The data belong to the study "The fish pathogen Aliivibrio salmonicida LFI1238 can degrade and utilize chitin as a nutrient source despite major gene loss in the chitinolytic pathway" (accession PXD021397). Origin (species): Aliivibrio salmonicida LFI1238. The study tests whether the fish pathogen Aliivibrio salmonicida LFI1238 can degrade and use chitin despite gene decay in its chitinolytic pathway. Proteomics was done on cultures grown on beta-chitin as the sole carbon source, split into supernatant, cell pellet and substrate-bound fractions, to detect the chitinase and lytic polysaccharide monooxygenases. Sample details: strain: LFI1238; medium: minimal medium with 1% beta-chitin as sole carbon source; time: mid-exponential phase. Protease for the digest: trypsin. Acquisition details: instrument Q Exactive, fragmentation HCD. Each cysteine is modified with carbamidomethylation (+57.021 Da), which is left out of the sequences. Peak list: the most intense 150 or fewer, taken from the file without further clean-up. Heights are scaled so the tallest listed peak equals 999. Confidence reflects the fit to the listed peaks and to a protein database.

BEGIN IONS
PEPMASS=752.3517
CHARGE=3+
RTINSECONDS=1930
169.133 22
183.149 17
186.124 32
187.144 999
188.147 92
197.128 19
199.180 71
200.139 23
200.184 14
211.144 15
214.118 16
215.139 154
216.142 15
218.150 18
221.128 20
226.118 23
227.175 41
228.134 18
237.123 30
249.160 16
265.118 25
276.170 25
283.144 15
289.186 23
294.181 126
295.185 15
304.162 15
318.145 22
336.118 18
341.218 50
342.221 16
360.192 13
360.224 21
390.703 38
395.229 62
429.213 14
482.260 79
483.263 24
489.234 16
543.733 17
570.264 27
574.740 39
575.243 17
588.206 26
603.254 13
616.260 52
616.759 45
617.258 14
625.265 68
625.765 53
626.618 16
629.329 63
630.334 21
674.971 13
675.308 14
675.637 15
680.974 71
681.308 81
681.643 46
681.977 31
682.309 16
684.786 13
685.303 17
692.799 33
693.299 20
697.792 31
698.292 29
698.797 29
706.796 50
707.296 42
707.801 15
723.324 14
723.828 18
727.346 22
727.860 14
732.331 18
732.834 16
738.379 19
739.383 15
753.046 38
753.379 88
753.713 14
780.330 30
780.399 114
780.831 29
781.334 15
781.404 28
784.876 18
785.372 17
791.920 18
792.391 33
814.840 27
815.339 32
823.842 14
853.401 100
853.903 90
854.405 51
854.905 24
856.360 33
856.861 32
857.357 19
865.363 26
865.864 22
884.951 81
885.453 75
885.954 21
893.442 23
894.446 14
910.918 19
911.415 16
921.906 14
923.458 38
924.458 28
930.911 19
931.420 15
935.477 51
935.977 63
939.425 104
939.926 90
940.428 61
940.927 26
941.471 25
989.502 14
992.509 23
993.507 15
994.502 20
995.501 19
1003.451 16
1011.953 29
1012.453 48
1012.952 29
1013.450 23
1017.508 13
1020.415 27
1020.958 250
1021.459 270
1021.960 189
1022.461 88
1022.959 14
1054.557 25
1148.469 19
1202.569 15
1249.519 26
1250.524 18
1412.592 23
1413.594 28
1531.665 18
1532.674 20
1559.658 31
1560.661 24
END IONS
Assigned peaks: 187.144 -> a(2), 188.147 -> a(2) M+1, 197.128 -> b(2)-H2O, 215.139 -> b(2), 216.142 -> b(2) M+1, 237.123 -> int TY-CO, 265.118 -> int TY, 276.170 -> y(2)-H2O, 294.181 -> y(2), 295.185 -> y(2) M+1, 336.118 -> int YGD, 360.192 -> b(3)-H2O, 395.229 -> y(3), 482.260 -> y(4), 483.263 -> y(4) M+1, 626.618 -> y(15)^3, 629.329 -> y(5), 630.334 -> y(5) M+1, 680.974 -> y(16)^3, 681.308 -> y(16)^3 M+1, 681.643 -> y(16)^3 M+2, 681.977 -> y(16)^3 M+3, 723.324 -> b(12)-H2O^2, 723.828 -> b(12)-H2O^2 M+1, 732.331 -> b(12)^2, 732.834 -> b(12)^2 M+1, 784.876 -> y(12)^2, 785.372 -> y(12)^2 M+1, 792.391 -> y(6), 853.401 -> y(13)^2, 853.903 -> y(13)^2 M+1, 854.405 -> y(13)^2 M+2, 854.905 -> y(13)^2 M+3, 893.442 -> y(7), 894.446 -> y(7) M+1, 910.918 -> y(14)^2, 911.415 -> y(14)^2 M+1, 921.906 -> b(15)-H2O^2, 930.911 -> b(15)^2, 931.420 -> b(15)^2 M+1, 939.425 -> y(15)^2, 939.926 -> y(15)^2 M+1, 940.428 -> y(15)^2 M+2, 940.927 -> y(15)^2 M+3, 1011.953 -> y(16)-H2O^2, 1012.453 -> y(16)-NH3^2, 1012.952 -> y(16)-NH3^2 M+1, 1013.450 -> y(16)-NH3^2 M+2, 1020.958 -> y(16)^2, 1021.459 -> y(16)^2 M+1, 1021.960 -> y(16)^2 M+2, 1022.461 -> y(16)^2 M+3
Possible sequences:
* TIYGDHDRFEQTYFSTFK | 99%
Elemental formula: C104H143N25O32
Calculated mass: 2254.0331 Da
Error: +0.1 ppm
Backbone bonds with an ion: 11 of 17
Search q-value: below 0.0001
Species: Aliivibrio salmonicida
Order not shown by the fragments: T1-I2, D7-Q11, F17-K18
Likely also present: IINVGSVVGTM(+15.99)GNAGQTNYAAAK, 3+, precursor 751.38. Ions: 218.150 -> y(2), 227.175 -> b(2), 289.186 -> y(3), 341.218 -> b(3), 360.224 -> y(4), 738.379 -> y(7), 923.458 -> y(9)